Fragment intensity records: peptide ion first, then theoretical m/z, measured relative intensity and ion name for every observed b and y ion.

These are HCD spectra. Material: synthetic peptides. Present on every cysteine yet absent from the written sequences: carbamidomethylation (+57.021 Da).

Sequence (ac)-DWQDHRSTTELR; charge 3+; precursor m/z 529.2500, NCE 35
mz=175.119 int=44 y1
mz=288.203 int=43 y2
mz=344.124 int=4 b2
mz=431.741 int=12 y7(2+)
mz=500.270 int=100 y8(2+)
mz=518.293 int=6 y4
mz=557.784 int=23 y9(2+)
mz=619.341 int=3 y5
mz=621.813 int=35 y10(2+)
mz=706.373 int=15 y6
mz=714.853 int=17 y11(2+)

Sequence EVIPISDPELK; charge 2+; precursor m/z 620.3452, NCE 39
mz=147.113 int=7 y1
mz=229.118 int=58 b2
mz=260.197 int=30 y2
mz=342.202 int=1 b3
mz=389.239 int=4 y3
mz=449.748 int=9 y8(2+)
mz=486.292 int=100 y4
mz=601.319 int=5 y5
mz=688.351 int=27 y6
mz=801.435 int=12 y7
mz=898.488 int=33 y8
mz=1011.572 int=2 y9

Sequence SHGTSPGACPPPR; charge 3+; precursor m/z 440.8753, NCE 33
mz=175.119 int=10 y1
mz=185.116 int=3 y3(2+)
mz=225.098 int=10 b2
mz=233.642 int=21 y4(2+)
mz=272.172 int=10 y2
mz=282.120 int=4 b3
mz=312.640 int=4 b7(2+)
mz=313.658 int=4 y5(2+)
mz=348.159 int=4 b8(2+)
mz=369.224 int=28 y3
mz=383.167 int=6 b4
mz=466.277 int=100 y4
mz=470.199 int=11 b5
mz=624.274 int=22 b7
mz=626.308 int=12 y5
mz=695.311 int=19 b8
mz=697.345 int=1 y6
mz=754.366 int=2 y7
mz=855.341 int=2 b9

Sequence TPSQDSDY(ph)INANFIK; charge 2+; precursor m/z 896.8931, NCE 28
mz=147.113 int=57 y1
mz=199.108 int=77 b2
mz=260.197 int=52 y2
mz=286.140 int=14 b3
mz=407.265 int=47 y3
mz=414.198 int=44 b4
mz=521.308 int=44 y4
mz=529.225 int=66 b5
mz=592.345 int=39 y5
mz=616.257 int=11 b6
mz=706.388 int=85 y6
mz=731.284 int=20 b7
mz=797.843 int=20 y13(2+)
mz=819.472 int=49 y7
mz=846.369 int=80 y14(2+)
mz=974.314 int=40 b8
mz=1062.502 int=35 y8
mz=1087.398 int=18 b9
mz=1177.529 int=47 y9
mz=1264.561 int=95 y10
mz=1272.478 int=17 b11
mz=1379.588 int=100 y11
mz=1594.678 int=58 y13

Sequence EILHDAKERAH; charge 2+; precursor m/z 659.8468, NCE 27
mz=156.077 int=19 y1
mz=227.114 int=5 y2
mz=243.134 int=23 b2
mz=356.218 int=3 b3
mz=383.215 int=10 y3
mz=413.712 int=9 y7(2+)
mz=482.241 int=100 y8(2+)
mz=493.277 int=17 b4
mz=512.258 int=12 y4
mz=538.783 int=86 y9(2+)
mz=546.793 int=5 b9(2+)
mz=582.312 int=38 b10(2+)
mz=595.325 int=17 y10(2+)
mz=608.304 int=18 b5
mz=640.353 int=15 y5
mz=679.341 int=8 b6
mz=711.390 int=40 y6
mz=807.436 int=4 b7
mz=826.417 int=56 y7
mz=936.479 int=2 b8
mz=963.476 int=29 y8
mz=1076.560 int=9 y9
mz=1092.580 int=3 b9
mz=1163.617 int=10 b10

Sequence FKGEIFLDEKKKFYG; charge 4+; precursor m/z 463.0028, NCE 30
mz=231.621 int=2 b4(2+)
mz=239.103 int=12 y2
mz=276.171 int=9 b2
mz=333.192 int=2 b3
mz=376.541 int=3 y9(3+)
mz=385.732 int=7 y6(2+)
mz=386.171 int=2 y3
mz=425.564 int=8 y10(3+)
mz=450.253 int=17 y7(2+)
mz=462.235 int=29 b4
mz=507.766 int=45 y8(2+)
mz=514.266 int=5 y4
mz=564.308 int=100 y9(2+)
mz=567.979 int=5 y14(3+)
mz=575.319 int=25 b5
mz=637.843 int=71 y10(2+)
mz=642.361 int=7 y5
mz=694.385 int=3 y11(2+)
mz=722.387 int=5 b6
mz=770.456 int=4 y6
mz=899.499 int=3 y7
mz=1014.525 int=7 y8

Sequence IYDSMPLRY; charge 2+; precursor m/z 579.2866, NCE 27
mz=182.081 int=12 y1
mz=277.155 int=16 b2
mz=338.182 int=2 y2
mz=392.182 int=7 b3
mz=479.214 int=4 b4
mz=522.745 int=2 y8(2+)
mz=548.319 int=46 y4
mz=610.254 int=2 b5
mz=679.360 int=12 y5
mz=766.392 int=30 y6
mz=881.419 int=100 y7
mz=976.492 int=3 b8
mz=1044.482 int=35 y8

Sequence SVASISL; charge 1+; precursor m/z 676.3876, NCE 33
mz=132.102 int=3 y1
mz=187.108 int=100 b2
mz=219.134 int=47 y2
mz=258.145 int=56 b3
mz=332.218 int=3 y3
mz=345.177 int=56 b4
mz=458.261 int=5 b5
mz=545.293 int=5 b6

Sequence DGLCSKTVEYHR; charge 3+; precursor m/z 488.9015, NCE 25
mz=173.056 int=4 b2
mz=175.119 int=3 y1
mz=238.124 int=5 y3(2+)
mz=286.140 int=6 b3
mz=302.646 int=3 y4(2+)
mz=312.178 int=5 y2
mz=352.180 int=3 y5(2+)
mz=381.676 int=2 b7(2+)
mz=402.704 int=2 y6(2+)
mz=446.170 int=2 b4
mz=466.751 int=3 y7(2+)
mz=475.241 int=14 y3
mz=495.732 int=1 b9(2+)
mz=510.267 int=22 y8(2+)
mz=590.282 int=100 y9(2+)
mz=604.284 int=22 y4
mz=646.824 int=18 y10(2+)
mz=661.297 int=2 b6
mz=675.335 int=6 y11(2+)
mz=703.352 int=5 y5
mz=762.345 int=8 b7
mz=804.400 int=6 y6
mz=861.413 int=2 b8
mz=990.456 int=2 b9

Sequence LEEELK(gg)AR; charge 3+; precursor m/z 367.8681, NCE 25
mz=175.119 int=19 y1
mz=243.134 int=49 b2
mz=244.651 int=4 y3(2+)
mz=246.156 int=100 y2
mz=301.193 int=19 y4(2+)
mz=372.177 int=11 b3
mz=428.724 int=20 b6(2+)
mz=488.294 int=57 y3
mz=501.219 int=13 b4
mz=601.378 int=34 y4
mz=614.303 int=7 b5
mz=730.421 int=24 y5

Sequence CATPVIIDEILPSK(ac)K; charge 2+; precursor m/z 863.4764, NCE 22
mz=147.113 int=10 y1
mz=232.075 int=30 b2
mz=333.123 int=83 b3
mz=404.250 int=2 y3
mz=501.303 int=100 y4
mz=529.244 int=16 b5
mz=614.387 int=22 y5
mz=642.328 int=22 b6
mz=697.419 int=70 y12(2+)
mz=727.471 int=6 y6
mz=747.943 int=37 y13(2+)
mz=755.412 int=14 b7
mz=856.514 int=8 y7
mz=870.439 int=6 b8
mz=971.541 int=29 y8
mz=1084.625 int=43 y9
mz=1112.566 int=19 b10
mz=1197.709 int=27 y10
mz=1225.650 int=39 b11
mz=1296.777 int=2 y11
mz=1393.830 int=88 y12
mz=1494.878 int=15 y13

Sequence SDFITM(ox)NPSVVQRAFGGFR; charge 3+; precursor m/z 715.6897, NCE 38
mz=175.119 int=55 y1
mz=203.066 int=29 b2
mz=350.135 int=45 b3
mz=436.230 int=4 y4
mz=463.219 int=2 b4
mz=469.751 int=2 y8(2+)
mz=519.286 int=4 y9(2+)
mz=564.266 int=4 b5
mz=568.820 int=8 y10(2+)
mz=612.336 int=11 y11(2+)
mz=654.336 int=11 y6
mz=660.862 int=82 y12(2+)
mz=717.884 int=47 y13(2+)
mz=791.401 int=12 y14(2+)
mz=810.437 int=100 y7
mz=841.925 int=25 y15(2+)
mz=912.441 int=4 b17(2+)

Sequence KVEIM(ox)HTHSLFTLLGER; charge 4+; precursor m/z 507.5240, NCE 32
mz=175.119 int=21 y1
mz=237.637 int=9 y4(2+)
mz=304.162 int=3 y2
mz=357.213 int=1 b3
mz=361.183 int=100 y3
mz=474.267 int=93 y4
mz=496.753 int=5 b8(2+)
mz=540.269 int=21 b9(2+)
mz=587.351 int=24 y5
mz=596.811 int=22 b10(2+)
mz=670.345 int=23 b11(2+)
mz=688.399 int=15 y6
mz=720.869 int=15 b12(2+)
mz=754.392 int=4 b6
mz=777.411 int=4 b13(2+)
mz=835.467 int=4 y7
mz=855.439 int=2 b7

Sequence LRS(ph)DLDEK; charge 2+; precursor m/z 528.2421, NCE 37
mz=147.113 int=94 y1
mz=270.192 int=23 b2
mz=276.155 int=100 y2
mz=276.613 int=4 b4(2+)
mz=390.668 int=4 b6(2+)
mz=391.182 int=19 y3
mz=471.700 int=3 y7(2+)
mz=504.266 int=19 y4
mz=552.218 int=45 b4
mz=619.293 int=5 y5
mz=665.302 int=32 b5
mz=780.329 int=99 b6
mz=786.292 int=2 y6
mz=909.371 int=15 b7